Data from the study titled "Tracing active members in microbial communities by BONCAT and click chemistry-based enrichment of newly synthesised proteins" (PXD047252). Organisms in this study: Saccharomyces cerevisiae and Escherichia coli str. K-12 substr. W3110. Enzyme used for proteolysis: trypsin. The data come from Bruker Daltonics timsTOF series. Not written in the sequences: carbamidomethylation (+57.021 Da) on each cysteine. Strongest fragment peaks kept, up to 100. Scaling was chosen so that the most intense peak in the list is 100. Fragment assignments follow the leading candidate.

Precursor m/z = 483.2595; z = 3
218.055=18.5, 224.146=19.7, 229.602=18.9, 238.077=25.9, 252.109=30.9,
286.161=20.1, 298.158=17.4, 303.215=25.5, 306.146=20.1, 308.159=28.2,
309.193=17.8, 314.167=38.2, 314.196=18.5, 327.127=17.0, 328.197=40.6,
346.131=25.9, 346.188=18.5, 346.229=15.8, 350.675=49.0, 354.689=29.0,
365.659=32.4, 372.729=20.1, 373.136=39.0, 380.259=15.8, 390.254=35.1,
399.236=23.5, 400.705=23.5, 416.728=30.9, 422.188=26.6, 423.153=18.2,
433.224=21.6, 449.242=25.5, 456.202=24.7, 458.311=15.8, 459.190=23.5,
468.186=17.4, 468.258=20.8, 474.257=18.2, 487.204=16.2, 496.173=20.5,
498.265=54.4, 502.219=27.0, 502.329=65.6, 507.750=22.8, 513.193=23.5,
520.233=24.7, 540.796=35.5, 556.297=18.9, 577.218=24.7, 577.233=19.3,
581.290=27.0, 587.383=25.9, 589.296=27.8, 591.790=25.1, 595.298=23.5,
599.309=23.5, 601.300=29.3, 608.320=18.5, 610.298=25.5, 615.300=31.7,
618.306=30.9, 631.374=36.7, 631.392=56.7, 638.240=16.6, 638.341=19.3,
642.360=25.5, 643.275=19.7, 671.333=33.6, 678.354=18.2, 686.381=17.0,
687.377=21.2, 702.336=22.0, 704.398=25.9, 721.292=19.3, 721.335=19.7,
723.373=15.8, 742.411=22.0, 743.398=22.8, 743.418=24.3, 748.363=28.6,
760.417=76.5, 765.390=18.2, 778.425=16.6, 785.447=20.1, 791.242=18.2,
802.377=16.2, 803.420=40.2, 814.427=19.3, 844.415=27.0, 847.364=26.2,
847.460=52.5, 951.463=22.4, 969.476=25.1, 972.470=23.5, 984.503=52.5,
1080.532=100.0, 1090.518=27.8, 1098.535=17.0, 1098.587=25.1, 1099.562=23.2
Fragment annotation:
- 502.329: y4
- 631.374: y5
- 760.417: y6
- 847.460: y7
- 984.503: y8
- 1098.535: y9
- 618.306: y10^2
- 742.411: y6-H2O
- 743.398: y6-NH3
- 1080.532: y9-H2O
- 671.333: b6-NH3
Candidates, best first:
#1 VLHNHSEELTLR - confident, 99%
Elemental formula: C62H102N20O20; Monoisotopic mass: 1446.7579 Da; Explained intensity: 19%; Backbone bonds with an ion: 7 of 11; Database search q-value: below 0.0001; Species: Escherichia coli; Observed mass: 1446.757 Da; Residues the ladder does not order: V1-L2, L9-R12